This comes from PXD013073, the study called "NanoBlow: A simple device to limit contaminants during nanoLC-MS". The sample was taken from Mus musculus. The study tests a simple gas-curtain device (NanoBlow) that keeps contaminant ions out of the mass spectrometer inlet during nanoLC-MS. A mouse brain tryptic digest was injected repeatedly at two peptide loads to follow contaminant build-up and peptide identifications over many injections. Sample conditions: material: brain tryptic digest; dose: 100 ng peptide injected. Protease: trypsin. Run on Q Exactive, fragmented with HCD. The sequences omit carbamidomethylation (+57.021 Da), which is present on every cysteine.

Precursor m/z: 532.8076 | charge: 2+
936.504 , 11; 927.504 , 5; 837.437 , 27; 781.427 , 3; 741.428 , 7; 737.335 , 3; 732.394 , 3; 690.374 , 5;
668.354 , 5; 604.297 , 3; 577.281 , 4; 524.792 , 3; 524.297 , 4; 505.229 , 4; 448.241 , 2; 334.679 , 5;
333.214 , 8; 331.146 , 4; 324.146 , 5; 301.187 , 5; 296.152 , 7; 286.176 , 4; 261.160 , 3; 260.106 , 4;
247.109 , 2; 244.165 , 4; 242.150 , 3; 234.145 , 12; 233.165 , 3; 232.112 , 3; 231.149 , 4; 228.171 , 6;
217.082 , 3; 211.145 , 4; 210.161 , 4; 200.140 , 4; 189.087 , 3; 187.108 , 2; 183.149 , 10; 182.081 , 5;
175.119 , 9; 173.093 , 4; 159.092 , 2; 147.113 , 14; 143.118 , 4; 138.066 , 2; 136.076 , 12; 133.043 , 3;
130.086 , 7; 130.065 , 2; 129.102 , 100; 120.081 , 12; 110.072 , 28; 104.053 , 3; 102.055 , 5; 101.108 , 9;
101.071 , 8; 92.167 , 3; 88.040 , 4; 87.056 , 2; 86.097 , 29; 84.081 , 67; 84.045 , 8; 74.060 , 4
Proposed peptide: KVFIEDVSK (99%)
PTMs: none | Formula: C49H81N11O15 | Precursor mass error: +8.7 ppm | Organism: Mus musculus | Precursor neutral mass: 1063.601 Da | Order not fixed by the main ion series: none
Identified fragments:
| m/z | ion |
|---|---|
| 84.045 | imm(E-H2O) |
| 84.081 | imm(K-NH3) |
| 86.097 | imm(L/I) |
| 88.040 | imm(D) |
| 101.108 | a1 |
| 102.055 | imm(E) |
| 120.081 | imm(F) |
| 129.102 | y1-H2O |
| 130.086 | y1-NH3 |
| 147.113 | y1 |
| 210.161 | b2-H2O |
| 211.145 | b2-NH3 |
| 228.171 | b2 |
| 234.145 | y2 |
| 333.214 | y3 |
| 448.241 | y4 |
| 505.229 | int. FIED |
| 577.281 | y5 |
| 690.374 | y6 |
| 732.394 | b6 |
| 837.437 | y7 |
| 936.504 | y8 |